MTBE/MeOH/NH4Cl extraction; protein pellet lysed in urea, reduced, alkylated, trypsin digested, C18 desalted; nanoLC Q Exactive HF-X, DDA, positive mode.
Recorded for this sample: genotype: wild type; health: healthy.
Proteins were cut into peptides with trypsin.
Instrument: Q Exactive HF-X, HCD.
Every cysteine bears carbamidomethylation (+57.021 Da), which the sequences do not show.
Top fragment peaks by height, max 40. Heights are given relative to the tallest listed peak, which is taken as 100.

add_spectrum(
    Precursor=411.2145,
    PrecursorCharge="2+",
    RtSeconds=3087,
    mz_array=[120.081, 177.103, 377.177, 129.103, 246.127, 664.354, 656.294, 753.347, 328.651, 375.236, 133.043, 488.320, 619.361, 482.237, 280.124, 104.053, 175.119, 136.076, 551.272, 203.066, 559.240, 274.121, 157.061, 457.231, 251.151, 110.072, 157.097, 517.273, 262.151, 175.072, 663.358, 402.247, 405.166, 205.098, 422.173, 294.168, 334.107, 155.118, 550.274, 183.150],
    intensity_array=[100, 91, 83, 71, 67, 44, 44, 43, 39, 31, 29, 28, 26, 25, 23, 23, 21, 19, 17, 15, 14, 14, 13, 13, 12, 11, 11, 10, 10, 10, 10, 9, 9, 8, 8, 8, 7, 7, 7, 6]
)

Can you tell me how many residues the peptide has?
Residues: 7.

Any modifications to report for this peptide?
None to report.

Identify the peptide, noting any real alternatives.
- SDMLLSR (confidence 99%)

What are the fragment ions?
175.119 [y1]; 262.151 [y2]; 375.236 [y3]; 488.320 [y4]; 619.361 [y5]; 203.066 [b2]; 334.107 [b3]; 175.072 [a2]; 104.053 [imm(M)]

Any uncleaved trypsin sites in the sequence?
No, none.

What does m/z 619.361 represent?
m/z 619.361: y5, the last 5 residues (MLLSR), charge 1+.

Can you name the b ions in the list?
b2 and b3.

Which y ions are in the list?
y1, y2, y3, y4 and y5.